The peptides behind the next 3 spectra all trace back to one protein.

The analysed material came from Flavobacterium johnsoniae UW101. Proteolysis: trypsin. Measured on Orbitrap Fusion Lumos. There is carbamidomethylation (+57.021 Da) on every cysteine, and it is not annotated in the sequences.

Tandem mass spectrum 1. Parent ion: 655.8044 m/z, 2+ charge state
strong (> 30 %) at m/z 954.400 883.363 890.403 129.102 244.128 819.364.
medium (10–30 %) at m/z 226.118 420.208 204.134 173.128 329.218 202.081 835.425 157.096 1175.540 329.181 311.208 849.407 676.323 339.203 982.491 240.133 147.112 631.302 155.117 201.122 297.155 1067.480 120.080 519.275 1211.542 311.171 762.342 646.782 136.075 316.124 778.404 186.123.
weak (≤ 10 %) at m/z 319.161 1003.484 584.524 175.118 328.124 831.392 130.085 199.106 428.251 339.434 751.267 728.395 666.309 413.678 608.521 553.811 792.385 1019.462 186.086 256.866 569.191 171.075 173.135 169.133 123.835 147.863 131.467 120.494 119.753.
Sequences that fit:
1. VGSIAGCM[+15.9949]VTDGK, 99%
Labelled peaks: y1 = 147.11, y2 = 204.13, y3 = 319.16, y4 = 420.21, y5 = 519.28, y6 = 666.31, y7²⁺ = 413.68, y8 = 883.36, y9 = 954.40, y10 = 1067.48, y12 = 1211.54, b2 = 157.10, b3 = 244.13, b5 = 428.25, y1-NH3 = 130.09, y2-H2O = 186.12, y7-CH4SO = 762.34, y8-CH4SO = 819.36, y9-CH4SO = 890.40, y10-CH4SO = 1003.48, b3-H2O = 226.12, b4-H2O = 339.20, a2 = 129.10, internal SI-CO = 173.13, internal SI = 201.12, internal GSIA = 329.18

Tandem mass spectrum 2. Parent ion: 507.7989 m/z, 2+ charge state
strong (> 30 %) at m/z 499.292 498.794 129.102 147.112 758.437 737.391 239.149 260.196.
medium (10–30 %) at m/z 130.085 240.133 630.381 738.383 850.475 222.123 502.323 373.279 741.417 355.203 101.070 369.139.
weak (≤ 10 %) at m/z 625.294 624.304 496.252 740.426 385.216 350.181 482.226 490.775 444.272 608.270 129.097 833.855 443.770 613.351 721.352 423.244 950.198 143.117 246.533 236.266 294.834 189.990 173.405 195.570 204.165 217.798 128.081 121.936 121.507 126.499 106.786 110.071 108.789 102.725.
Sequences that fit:
1. QKQQEIIK, 99%
Labelled peaks: y1 = 147.11, y2 = 260.20, y3 = 373.28, y4 = 502.32, y5 = 630.38, y6 = 758.44, y7²⁺ = 443.77, b3 = 385.22, y1-H2O = 129.10, y1-NH3 = 130.09, y5-NH3 = 613.35, y6-H2O = 740.43, y6-NH3 = 741.42, b2-H2O = 239.15, b2-NH3 = 240.13, b4-NH3 = 496.25, b5-H2O = 624.30, b5-NH3 = 625.29, b6-H2O = 737.39, b6-NH3 = 738.38, b7-H2O = 850.48, a1 = 101.07, precursor-H2O²⁺ = 498.79, precursor-NH3²⁺ = 499.29, y7²⁺ isotope = 444.27

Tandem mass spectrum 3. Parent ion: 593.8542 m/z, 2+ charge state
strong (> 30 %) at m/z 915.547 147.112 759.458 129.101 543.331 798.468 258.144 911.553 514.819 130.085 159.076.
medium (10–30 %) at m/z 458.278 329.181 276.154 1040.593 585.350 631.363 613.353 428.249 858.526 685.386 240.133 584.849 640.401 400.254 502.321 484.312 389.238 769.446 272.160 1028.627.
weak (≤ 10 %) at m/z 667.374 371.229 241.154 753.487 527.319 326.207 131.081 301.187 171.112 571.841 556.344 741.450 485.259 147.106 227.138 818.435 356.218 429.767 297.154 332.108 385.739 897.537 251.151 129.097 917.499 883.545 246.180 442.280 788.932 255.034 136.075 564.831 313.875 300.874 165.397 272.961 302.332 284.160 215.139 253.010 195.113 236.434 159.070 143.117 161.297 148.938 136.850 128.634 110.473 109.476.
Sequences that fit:
1. TGLGVKELLEK, 99%
Labelled peaks: y1 = 147.11, y2 = 276.15, y3 = 389.24, y4 = 502.32, y5 = 631.36, y6 = 759.46, y7 = 858.53, y7²⁺ = 429.77, y8 = 915.55, y8²⁺ = 458.28, y9 = 1028.63, y9²⁺ = 514.82, y10²⁺ = 543.33, b2 = 159.08, b3 = 272.16, b4 = 329.18, b5 = 428.25, b6 = 556.34, b7 = 685.39, b8 = 798.47, b9 = 911.55, b10 = 1040.59, y1-H2O = 129.10, y1-NH3 = 130.09, y2-H2O = 258.14, y3-H2O = 371.23, y4-H2O = 484.31, y5-H2O = 613.35, y6-H2O = 741.45, y8-H2O = 897.54, b7-H2O = 667.37, a2 = 131.08, a4 = 301.19, a5 = 400.25, precursor-H2O²⁺ = 584.85, internal GL-CO = 143.12, internal GL = 171.11, internal ELL = 356.22, internal ELLE = 485.26

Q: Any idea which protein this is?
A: Translation initiation factor IF-2 (infB, A5FJF9).

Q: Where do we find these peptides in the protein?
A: QKQQEIIK (97-104), TGLGVKELLEK (603-613), VGSIAGCMVTDGK (875-887).

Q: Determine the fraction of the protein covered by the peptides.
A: 32/956 residues (3%).